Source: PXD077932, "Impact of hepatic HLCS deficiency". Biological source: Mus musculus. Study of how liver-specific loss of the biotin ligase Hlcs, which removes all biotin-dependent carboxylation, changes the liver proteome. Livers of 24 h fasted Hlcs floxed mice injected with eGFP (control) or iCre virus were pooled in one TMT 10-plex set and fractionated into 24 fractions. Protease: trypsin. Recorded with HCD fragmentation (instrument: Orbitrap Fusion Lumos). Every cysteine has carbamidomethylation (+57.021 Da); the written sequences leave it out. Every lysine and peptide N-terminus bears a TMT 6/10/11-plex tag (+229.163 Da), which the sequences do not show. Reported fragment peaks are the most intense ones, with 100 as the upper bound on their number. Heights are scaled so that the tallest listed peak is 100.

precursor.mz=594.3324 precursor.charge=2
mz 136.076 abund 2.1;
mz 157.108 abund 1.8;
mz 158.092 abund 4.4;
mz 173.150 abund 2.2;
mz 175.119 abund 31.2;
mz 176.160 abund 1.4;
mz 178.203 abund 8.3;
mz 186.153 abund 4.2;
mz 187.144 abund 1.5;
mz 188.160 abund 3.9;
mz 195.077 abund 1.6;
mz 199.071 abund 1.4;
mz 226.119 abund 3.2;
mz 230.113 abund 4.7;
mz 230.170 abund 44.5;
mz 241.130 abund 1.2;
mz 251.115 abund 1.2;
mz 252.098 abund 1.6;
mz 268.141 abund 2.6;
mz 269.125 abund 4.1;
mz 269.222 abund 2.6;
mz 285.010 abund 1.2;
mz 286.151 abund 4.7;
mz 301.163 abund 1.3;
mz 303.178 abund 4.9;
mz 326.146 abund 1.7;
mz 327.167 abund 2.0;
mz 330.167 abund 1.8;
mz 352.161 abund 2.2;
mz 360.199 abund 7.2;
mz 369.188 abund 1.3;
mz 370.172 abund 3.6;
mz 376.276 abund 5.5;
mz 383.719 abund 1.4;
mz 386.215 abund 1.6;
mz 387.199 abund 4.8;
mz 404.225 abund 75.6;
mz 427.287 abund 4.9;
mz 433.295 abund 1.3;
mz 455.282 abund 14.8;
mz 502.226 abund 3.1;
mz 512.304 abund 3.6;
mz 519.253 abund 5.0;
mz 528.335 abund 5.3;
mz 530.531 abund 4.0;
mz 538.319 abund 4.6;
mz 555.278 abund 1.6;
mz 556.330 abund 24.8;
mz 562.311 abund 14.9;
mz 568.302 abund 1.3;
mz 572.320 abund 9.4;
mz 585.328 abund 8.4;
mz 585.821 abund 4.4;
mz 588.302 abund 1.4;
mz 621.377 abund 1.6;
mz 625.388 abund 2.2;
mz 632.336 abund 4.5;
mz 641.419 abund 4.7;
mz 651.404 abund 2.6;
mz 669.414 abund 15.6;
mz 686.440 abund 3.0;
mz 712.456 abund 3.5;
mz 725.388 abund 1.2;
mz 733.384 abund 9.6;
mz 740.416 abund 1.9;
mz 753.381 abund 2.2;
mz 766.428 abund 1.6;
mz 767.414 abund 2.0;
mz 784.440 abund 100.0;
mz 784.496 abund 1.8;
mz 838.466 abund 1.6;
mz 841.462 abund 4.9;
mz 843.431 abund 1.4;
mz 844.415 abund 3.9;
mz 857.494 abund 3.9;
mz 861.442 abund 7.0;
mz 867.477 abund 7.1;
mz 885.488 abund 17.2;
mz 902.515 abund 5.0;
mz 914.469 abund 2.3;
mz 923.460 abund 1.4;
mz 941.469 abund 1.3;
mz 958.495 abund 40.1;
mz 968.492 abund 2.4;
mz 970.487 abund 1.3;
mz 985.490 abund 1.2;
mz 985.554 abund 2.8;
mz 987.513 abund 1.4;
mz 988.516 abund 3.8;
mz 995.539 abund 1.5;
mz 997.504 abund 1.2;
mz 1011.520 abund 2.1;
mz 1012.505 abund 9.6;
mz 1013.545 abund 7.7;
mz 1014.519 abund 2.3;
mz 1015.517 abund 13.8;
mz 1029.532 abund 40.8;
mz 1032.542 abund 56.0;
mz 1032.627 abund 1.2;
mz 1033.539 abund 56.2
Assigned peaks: 157.108 -> y1-18; 158.092 -> y1-17; 175.119 -> y1; 230.113 -> internal QT; 230.170 -> tag ion; 286.151 -> y2-17; 303.178 -> y2; 330.167 -> internal TLD; 386.215 -> y3-18; 387.199 -> y3-17; 404.225 -> y3; 427.287 -> a2; 455.282 -> b2; 502.226 -> y4-17; 519.253 -> y4; 528.335 -> a3; 538.319 -> b3-18; 556.330 -> b3; 585.328 -> prec-18(2+); 585.821 -> prec-17(2+); 632.336 -> y5; 641.419 -> a4; 651.404 -> b4-18; 669.414 -> b4; 733.384 -> y6; 766.428 -> b5-18; 767.414 -> b5-17; 784.440 -> b5; 843.431 -> y7-18; 844.415 -> y7-17; 857.494 -> a6; 861.442 -> y7; 867.477 -> b6-18; 885.488 -> b6; 985.554 -> a7; 995.539 -> b7-18; 1013.545 -> b7
Best match: PQTLDTQR, firm, 99%
Modifications: only the fixed ones; Formula: C47[13C]4H87N14[15N]O17; Precursor mass error: -0.5 ppm; Matched intensity: 54%; Bond coverage: 7 of 7; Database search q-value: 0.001; Protein match: Choline dehydrogenase, mitochondrial (Chdh, Q8BJ64); Organism: Mus musculus; Stretches of unproven order: none